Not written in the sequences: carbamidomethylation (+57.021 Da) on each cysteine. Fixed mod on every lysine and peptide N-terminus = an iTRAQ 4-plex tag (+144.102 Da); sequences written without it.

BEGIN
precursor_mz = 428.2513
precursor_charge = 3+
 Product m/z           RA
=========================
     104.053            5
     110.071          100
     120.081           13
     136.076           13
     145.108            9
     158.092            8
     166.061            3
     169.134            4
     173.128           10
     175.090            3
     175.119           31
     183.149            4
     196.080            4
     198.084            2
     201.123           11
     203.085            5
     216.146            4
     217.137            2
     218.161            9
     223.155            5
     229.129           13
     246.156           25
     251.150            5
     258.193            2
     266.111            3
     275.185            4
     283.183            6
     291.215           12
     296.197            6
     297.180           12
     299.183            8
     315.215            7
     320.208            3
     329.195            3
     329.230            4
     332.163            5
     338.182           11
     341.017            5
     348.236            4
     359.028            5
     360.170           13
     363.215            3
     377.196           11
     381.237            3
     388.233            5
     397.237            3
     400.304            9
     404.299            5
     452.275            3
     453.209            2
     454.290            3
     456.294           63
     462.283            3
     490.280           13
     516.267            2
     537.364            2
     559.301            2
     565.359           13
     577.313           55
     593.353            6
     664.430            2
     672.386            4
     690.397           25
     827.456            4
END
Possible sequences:
1) TPLHLSIMAR (high)
Modified residues: only the fixed ones
Mass error: -2.2 ppm
Intensity explained: 76%
Species: Mus musculus
Observed mass: 1281.732 Da
Stretches of unproven order: P2-L3, M8-A9
Fragment matches:
- imm. M, 104.053
- imm. H, 110.071
- tag ion, 145.108
- y1-NH3, 158.092
- LS-CO internal, 173.128
- MA-CO internal, 175.090
- y1, 175.119
- LS internal, 201.123
- MA internal, 203.085
- a1, 218.161
- LH-CO internal, 223.155
- y2-NH3, 229.129
- b1, 246.156
- LH internal, 251.150
- b4++, 297.180
- a2, 315.215
- SIM internal, 332.163
- HLS internal, 338.182
- y3-NH3, 360.170
- y3, 377.196
- b6-H2O++, 388.233
- b6++, 397.237
- b3, 456.294
- y4, 490.280
- y5-H2O, 559.301
- a4, 565.359
- y5, 577.313
- b4, 593.353
- y6-H2O, 672.386
- y6, 690.397
- y7, 827.456

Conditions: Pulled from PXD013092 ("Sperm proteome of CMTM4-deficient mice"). In terms of species, the sample is from Mus musculus. The sample: material: sperm; itraq mix: Cmtm4 knockout and wild type. Protease: trypsin. The instrument used was Q Exactive.